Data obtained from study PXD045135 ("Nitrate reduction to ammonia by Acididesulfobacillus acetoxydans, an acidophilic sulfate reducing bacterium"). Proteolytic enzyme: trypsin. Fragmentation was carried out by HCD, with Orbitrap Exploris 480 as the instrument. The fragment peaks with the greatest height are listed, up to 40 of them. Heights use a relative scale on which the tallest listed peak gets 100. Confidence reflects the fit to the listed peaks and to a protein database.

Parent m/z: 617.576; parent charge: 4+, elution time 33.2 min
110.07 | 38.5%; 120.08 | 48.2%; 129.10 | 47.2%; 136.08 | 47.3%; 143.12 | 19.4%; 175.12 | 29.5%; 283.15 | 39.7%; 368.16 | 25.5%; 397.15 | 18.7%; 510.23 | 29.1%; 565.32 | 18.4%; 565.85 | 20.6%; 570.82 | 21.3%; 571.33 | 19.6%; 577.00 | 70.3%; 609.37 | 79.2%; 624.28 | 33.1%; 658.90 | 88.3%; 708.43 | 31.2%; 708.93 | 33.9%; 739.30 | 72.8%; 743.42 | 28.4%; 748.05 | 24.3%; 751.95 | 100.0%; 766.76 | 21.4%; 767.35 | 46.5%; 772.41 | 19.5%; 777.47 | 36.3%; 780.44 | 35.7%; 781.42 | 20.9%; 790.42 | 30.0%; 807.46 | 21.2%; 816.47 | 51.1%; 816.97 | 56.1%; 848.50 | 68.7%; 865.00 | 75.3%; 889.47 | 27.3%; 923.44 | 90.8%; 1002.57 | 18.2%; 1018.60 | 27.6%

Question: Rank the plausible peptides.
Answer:
1. HSGDLNDPESVVSKLLNRYPAR (secure, 99%)

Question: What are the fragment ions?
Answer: imm. H 110.07; imm. Y 136.08; y1 175.12; b4 397.15; b5 510.23; y9++ 565.85; y15+++ 577.00; y10++ 609.37; b6 624.28; y11++ 658.90; y12++ 708.43; y12++ isotope 708.93; b7 739.30; y13++ 751.95; y14-H2O++ 807.46; y14++ 816.47; y14++ isotope 816.97; y15++ 865.00

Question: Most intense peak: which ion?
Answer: Assignment for m/z 751.95: y13++, i.e. the last 13 residues (SVVSKLLNRYPAR), charge 2+.

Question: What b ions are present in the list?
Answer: b4, b5, b6 and b7.